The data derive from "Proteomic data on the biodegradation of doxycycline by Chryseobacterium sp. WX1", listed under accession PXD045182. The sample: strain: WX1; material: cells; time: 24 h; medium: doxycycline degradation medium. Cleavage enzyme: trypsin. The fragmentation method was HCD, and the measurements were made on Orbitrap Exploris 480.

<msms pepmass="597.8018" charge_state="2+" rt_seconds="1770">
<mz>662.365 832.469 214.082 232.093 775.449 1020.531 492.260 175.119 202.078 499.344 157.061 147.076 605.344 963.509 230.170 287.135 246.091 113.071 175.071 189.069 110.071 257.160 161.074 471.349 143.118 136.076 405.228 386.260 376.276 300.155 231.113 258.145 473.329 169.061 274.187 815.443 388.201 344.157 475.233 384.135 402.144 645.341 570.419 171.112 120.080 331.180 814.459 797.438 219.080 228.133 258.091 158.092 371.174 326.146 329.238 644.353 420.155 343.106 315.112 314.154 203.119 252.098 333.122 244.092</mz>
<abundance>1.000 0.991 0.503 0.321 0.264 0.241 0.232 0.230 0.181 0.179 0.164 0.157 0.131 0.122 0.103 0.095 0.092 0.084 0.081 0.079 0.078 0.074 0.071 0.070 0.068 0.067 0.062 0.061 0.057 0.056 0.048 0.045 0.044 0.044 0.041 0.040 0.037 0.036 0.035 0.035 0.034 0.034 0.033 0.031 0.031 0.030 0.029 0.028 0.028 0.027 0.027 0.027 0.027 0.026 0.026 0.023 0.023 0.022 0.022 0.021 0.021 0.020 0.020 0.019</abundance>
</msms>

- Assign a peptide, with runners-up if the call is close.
  SSGMGLGLSMVR
Match probability: 99%

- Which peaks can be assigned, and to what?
  int. GL-CO (143.118) | a2+ (147.076) | b2-H2O+ (157.061) | y1-NH3+ (158.092) | int. GM-CO (161.074) | int. GL (171.112) | b2+ (175.071) | y1+ (175.119) | int. GM (189.069) | b3-H2O+ (214.082) | int. SM (219.080) | int. GLG (228.133) | b3+ (232.093) | int. GMG (246.091) | y2-NH3+ (257.160) | int. GLS (258.145) | y2+ (274.187) | int. SGMG (333.122) | y3-NH3+ (388.201) | b5-H2O+ (402.144) | y3+ (405.228) | b5+ (420.155) | y4-NH3+ (475.233) | y4+ (492.260) | y5+ (605.344) | y6-H2O+ (644.353) | y6-NH3+ (645.341) | y6+ (662.365) | y7+ (775.449) | y8-H2O+ (814.459) | y8-NH3+ (815.443) | y8+ (832.469) | y9+ (963.509) | y10+ (1020.531)

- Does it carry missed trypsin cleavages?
  No, none.

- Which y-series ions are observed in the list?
  y1, y2, y3, y4, y5, y6, y7, y8, y9 and y10.

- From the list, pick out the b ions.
  b2, b3 and b5.

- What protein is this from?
  histidine kinase (EU348_01795, A0A411DHV0, Chryseobacterium indologenes), residues 443 to 454.